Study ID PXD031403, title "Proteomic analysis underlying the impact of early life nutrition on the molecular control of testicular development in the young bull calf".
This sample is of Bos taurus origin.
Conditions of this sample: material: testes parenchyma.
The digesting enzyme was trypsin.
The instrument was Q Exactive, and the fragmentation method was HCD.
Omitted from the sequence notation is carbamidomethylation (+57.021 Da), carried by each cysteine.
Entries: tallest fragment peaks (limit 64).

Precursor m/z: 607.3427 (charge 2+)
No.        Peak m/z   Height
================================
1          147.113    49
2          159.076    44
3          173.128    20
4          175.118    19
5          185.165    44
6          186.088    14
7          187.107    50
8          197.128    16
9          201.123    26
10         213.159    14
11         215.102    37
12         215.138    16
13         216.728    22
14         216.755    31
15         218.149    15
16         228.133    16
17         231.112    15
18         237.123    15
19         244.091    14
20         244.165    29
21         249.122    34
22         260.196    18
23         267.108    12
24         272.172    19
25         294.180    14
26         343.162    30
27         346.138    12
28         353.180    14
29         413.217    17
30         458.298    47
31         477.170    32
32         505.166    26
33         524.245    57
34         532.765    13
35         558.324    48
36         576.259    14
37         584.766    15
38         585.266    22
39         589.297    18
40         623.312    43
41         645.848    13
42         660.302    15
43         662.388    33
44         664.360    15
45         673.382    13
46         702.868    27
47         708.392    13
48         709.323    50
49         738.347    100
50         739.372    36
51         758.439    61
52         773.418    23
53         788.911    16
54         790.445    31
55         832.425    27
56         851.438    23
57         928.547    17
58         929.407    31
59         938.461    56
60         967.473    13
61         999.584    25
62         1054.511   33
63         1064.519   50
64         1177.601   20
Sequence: DVAGISLPTNVK
Estimated confidence: confident, 99%
Mods: none
Molecular formula: C53H92N14O18
Precursor error: -0.5 ppm
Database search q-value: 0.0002
Protein's organism: Bos taurus
Observed mass: 1212.671 Da
Order not fixed by the main ion series: D1-V2, S6-L7, P8-V11
Peak labels:
147.11  y1
558.32  y5
758.44  y7
928.55  y9
999.58  y10
215.10  b2
343.16  b4
187.11  a2